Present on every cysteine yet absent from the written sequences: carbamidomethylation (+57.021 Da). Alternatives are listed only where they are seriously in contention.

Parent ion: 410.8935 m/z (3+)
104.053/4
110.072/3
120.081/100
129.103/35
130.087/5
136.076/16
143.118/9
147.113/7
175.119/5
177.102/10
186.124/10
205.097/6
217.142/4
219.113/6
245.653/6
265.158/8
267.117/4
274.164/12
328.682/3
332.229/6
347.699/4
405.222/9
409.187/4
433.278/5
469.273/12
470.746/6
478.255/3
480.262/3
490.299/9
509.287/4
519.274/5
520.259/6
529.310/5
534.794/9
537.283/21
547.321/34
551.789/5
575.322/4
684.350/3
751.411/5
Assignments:
120.081  imm F
129.103  y1-H2O
130.087  y1-NH3
147.113  y1
177.102  internal FG-CO
186.124  internal GK
205.097  internal FG
217.142  y4++
245.653  y5++
265.158  y6-H2O++
274.164  y6++
332.229  y3
347.699  y7++
405.222  prec-NH3+++
409.187  internal FGFG
433.278  y4
478.255  y10++
480.262  b4
490.299  y5
509.287  a5
519.274  b5-H2O
520.259  b5-NH3
529.310  y6-H2O
537.283  b5
547.321  y6
551.789  y11++
684.350  b6
751.411  y8
Candidate: KFGFGFGGTGKK 0.99
Mass error: +2.4 ppm; Intensity explained: 80%; Bond coverage: 9 of 11; Organism: Homo sapiens; Precursor neutral mass: 1229.659 Da

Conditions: The sample was taken from Homo sapiens. The sample: strain: HUVEC; material: endothelial cell lysate immunoprecipitate; treatment: untreated; time: 0 min; method: nanoLC-MS/MS Q Exactive, label-free DDA. Fragmentation type: HCD.